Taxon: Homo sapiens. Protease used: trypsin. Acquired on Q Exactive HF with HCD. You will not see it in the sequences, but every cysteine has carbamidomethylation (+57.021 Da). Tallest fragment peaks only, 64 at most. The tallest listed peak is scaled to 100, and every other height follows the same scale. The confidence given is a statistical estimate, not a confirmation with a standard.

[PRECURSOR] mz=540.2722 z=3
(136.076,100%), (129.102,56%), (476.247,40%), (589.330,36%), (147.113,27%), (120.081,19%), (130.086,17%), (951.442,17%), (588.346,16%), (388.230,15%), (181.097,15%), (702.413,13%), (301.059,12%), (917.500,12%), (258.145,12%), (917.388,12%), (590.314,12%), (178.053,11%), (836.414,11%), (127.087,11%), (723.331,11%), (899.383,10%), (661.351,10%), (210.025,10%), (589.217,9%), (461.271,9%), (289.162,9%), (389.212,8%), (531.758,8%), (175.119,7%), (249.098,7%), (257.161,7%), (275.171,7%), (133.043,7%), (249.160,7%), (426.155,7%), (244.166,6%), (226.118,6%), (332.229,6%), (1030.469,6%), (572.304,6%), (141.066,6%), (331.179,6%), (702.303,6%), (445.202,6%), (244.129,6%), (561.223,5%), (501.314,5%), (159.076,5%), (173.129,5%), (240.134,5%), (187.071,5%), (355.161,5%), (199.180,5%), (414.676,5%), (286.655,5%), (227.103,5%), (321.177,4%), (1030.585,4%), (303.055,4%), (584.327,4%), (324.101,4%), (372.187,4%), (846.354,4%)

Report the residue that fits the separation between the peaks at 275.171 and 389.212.
A difference of 114.041 is observed; it matches asparagine (N), residue mass 114.043.

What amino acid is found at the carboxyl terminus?
Lysine, written K.

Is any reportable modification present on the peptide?
No, nothing to report.

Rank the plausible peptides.
YCQHLGSALLSNQK (prob. 99%)

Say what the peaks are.
136.076	immonium Y
129.102	y1-H2O
476.247	y4
589.330	y5
147.113	y1
130.086	y1-NH3
702.413	y6
917.500	y9
258.145	y2-NH3
917.388	b8
899.383	b8-H2O
589.217	b4
389.212	y3
257.161	y2-H2O
275.171	y2
133.043	immonium C(cam)
426.155	int(CQH)
1030.469	b9
572.304	y5-NH3
141.066	int(SA-H2O)
702.303	b5
561.223	a4
159.076	int(SA)
414.676	b7-H2O(2+)
286.655	y5-NH3(2+)
1030.585	y10
584.327	y11(2+)
324.101	b2
372.187	y3-NH3
846.354	b7

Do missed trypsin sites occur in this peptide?
None present.

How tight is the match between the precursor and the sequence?
The calculated m/z is 540.2717, so the error is +0.9 ppm.

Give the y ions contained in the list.
y1, y2, y3, y4, y5, y6, y9, y10 and y11.

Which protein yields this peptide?
Isoform 2 of NACHT, LRR and PYD domains-containing protein 7 (NLRP7, Q8WX94-2), residues 919 to 932.